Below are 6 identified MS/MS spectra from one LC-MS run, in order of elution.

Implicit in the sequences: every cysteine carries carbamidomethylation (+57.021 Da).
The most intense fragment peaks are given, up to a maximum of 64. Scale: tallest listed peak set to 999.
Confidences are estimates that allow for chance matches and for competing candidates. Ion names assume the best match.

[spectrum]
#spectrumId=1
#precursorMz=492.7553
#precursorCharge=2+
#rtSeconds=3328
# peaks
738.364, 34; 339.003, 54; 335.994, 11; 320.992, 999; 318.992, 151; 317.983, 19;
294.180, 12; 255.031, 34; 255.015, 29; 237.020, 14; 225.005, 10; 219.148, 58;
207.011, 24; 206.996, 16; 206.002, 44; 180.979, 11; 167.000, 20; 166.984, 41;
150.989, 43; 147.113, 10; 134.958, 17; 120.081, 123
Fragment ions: {"147.113": "y1", "294.180": "y2", "738.364": "y6", "219.148": "a2", "120.081": "immonium F"}
Plausible peptides: {"FVESEVFK": "very likely"}
Share of listed intensity explained: 13% | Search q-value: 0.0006

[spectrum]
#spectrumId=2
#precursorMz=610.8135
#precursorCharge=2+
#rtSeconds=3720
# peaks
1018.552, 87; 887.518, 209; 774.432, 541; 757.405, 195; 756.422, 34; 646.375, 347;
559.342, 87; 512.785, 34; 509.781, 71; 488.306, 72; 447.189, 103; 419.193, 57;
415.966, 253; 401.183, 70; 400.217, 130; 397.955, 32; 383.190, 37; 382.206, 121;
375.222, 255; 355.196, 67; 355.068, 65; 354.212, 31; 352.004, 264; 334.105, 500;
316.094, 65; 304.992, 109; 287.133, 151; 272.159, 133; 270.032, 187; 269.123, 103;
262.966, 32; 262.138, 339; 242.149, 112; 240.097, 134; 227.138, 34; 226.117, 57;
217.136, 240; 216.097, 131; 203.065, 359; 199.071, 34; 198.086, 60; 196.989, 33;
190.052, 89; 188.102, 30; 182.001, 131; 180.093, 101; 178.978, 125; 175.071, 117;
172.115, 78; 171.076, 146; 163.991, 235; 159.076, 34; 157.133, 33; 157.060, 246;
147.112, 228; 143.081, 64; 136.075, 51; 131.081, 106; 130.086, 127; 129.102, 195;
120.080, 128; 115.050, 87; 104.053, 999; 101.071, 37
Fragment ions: {"147.112": "y1", "262.138": "y2", "375.222": "y3", "488.306": "y4", "559.342": "y5", "646.375": "y6", "774.432": "y7", "887.518": "y8", "1018.552": "y9", "509.781": "y9++", "203.065": "b2", "334.105": "b3", "447.189": "b4", "129.102": "y1-H2O", "130.086": "y1-NH3", "756.422": "y7-H2O", "757.405": "y7-NH3", "316.094": "b3-H2O", "175.071": "a2", "419.193": "a4", "131.081": "internal SA-CO", "159.076": "internal SA", "188.102": "internal QS-CO", "198.086": "internal QS-H2O", "216.097": "internal QS", "242.149": "internal IQ", "269.123": "internal QSA-H2O", "272.159": "internal SAI", "287.133": "internal QSA", "400.217": "internal IQSA", "101.071": "immonium Q", "104.053": "immonium M"}
Plausible peptides: {"SDMIQSAIIDK": "near certain"}
Share of listed intensity explained: 64% | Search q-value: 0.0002

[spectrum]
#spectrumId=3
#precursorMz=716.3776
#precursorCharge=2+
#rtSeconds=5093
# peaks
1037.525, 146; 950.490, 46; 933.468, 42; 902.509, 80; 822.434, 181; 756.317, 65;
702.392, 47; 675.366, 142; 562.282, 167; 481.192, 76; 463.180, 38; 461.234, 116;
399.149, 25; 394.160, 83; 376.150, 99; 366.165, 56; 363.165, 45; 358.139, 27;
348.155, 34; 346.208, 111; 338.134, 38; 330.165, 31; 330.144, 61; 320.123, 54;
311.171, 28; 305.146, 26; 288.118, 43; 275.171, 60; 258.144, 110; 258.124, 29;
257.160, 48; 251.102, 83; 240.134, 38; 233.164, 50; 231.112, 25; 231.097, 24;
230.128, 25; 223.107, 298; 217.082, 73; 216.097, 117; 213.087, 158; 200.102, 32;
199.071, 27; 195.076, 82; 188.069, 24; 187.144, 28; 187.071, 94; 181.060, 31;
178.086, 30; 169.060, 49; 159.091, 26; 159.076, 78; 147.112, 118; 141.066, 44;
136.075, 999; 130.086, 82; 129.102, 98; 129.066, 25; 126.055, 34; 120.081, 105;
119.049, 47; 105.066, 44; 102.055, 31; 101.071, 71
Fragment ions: {"147.112": "y1", "702.392": "y6", "902.509": "y8", "187.071": "b2", "129.102": "y1-H2O", "130.086": "y1-NH3", "169.060": "b2-H2O", "399.149": "b4-H2O", "159.076": "a2", "288.118": "a3", "101.071": "immonium Q", "102.055": "immonium E", "159.091": "immonium W"}
Plausible peptides: {"GEETISIGQWAIK": "very likely"}
Share of listed intensity explained: 16% | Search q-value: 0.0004

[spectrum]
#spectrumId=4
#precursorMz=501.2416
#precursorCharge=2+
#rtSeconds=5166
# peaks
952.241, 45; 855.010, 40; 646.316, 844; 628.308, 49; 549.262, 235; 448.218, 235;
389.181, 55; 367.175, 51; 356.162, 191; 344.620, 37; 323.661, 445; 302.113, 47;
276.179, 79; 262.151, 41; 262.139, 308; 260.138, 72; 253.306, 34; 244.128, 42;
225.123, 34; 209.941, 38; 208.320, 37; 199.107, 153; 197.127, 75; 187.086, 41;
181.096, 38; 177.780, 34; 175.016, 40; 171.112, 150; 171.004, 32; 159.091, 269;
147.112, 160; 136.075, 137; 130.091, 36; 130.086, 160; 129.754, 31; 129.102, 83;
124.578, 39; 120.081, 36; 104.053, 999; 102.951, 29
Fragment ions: {"147.112": "y1", "262.139": "y2", "448.218": "y3", "549.262": "y4", "646.316": "y5", "323.661": "y5++", "389.181": "y6++", "225.123": "b2", "356.162": "b3", "129.102": "y1-H2O", "130.086": "y1-NH3", "244.128": "y2-H2O", "628.308": "y5-H2O", "197.127": "a2", "171.112": "internal PT-CO", "181.096": "internal PT-H2O", "199.107": "internal PT", "302.113": "internal WD", "104.053": "immonium M", "159.091": "immonium W"}
Plausible peptides: {"[Gln->pyro-Glu]-QLMPTWDK": "near certain"}
Share of listed intensity explained: 83% | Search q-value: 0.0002

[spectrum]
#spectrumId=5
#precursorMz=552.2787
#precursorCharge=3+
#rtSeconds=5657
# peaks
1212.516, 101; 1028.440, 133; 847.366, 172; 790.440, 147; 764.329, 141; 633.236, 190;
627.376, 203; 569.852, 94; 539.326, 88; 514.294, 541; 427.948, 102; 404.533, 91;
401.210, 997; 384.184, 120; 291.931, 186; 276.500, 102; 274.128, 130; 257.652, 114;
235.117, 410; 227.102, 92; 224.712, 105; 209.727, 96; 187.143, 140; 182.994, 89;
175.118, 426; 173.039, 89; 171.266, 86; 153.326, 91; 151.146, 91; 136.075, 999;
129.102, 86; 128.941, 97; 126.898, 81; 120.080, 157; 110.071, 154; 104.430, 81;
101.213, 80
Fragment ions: {"175.118": "y1", "401.210": "y3", "514.294": "y4", "257.652": "y4++", "627.376": "y5", "790.440": "y6", "235.117": "b2", "764.329": "b6", "1028.440": "b8", "384.184": "y3-NH3", "633.236": "b5-H2O", "847.366": "b7-H2O", "227.102": "internal PE", "110.071": "immonium H", "136.075": "immonium Y"}
Plausible peptides: {"HPWDDITYILPER": "near certain"}
Share of listed intensity explained: 68% | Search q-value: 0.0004

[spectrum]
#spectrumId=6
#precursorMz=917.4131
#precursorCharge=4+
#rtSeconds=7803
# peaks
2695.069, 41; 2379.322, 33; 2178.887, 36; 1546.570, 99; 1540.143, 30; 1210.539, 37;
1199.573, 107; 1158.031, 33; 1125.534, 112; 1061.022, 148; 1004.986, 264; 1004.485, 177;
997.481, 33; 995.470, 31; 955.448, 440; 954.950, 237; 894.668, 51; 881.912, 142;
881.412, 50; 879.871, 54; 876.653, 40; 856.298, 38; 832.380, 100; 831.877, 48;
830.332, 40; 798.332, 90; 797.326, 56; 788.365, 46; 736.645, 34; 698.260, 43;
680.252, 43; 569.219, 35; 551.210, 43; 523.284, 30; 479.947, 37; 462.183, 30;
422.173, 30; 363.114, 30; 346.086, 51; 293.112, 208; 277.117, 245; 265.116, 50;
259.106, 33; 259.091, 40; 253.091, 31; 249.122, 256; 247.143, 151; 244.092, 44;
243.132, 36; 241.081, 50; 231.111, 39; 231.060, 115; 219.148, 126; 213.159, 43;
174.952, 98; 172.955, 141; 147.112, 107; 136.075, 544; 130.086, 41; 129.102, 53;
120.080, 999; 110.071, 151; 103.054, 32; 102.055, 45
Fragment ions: {"147.112": "y1", "523.284": "y4", "1210.539": "y10", "788.365": "y13++", "831.877": "y14++", "881.412": "y15++", "954.950": "y16++", "1004.485": "y17++", "1061.022": "y18++", "1125.534": "y19++", "277.117": "b2", "569.219": "b4", "698.260": "b5", "797.326": "b6", "1546.570": "b12", "129.102": "y1-H2O", "130.086": "y1-NH3", "995.470": "y17-H2O++", "259.106": "b2-H2O", "422.173": "b3-H2O", "551.210": "b4-H2O", "680.252": "b5-H2O", "102.055": "a1", "249.122": "a2", "213.159": "internal IV", "219.148": "internal VF-CO", "231.060": "internal DD", "241.081": "internal EE-H2O", "243.132": "internal EI", "244.092": "internal DQ", "247.143": "internal VF", "253.091": "internal DH", "259.091": "internal EE", "265.116": "internal YE-CO", "293.112": "internal YE", "346.086": "internal DDD", "110.071": "immonium H", "120.080": "immonium F", "136.075": "immonium Y", "955.448": "y16++ isotope", "1004.986": "y17++ isotope"}
Plausible peptides: {"EFYEEVDDDQFEIVFVSLDHSEEDLNNYVK": "very likely"}
Share of listed intensity explained: 80% | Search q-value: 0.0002

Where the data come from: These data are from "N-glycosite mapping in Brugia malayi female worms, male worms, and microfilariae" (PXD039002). The sample is from Brugia malayi. Sample conditions: material: whole worms; time: adult female; treatment: PNGase F deglycosylation in 18O water; extract: total tryptic peptides (no enrichment). Digest: trypsin. The instrument was Q Exactive, and the fragmentation method was HCD.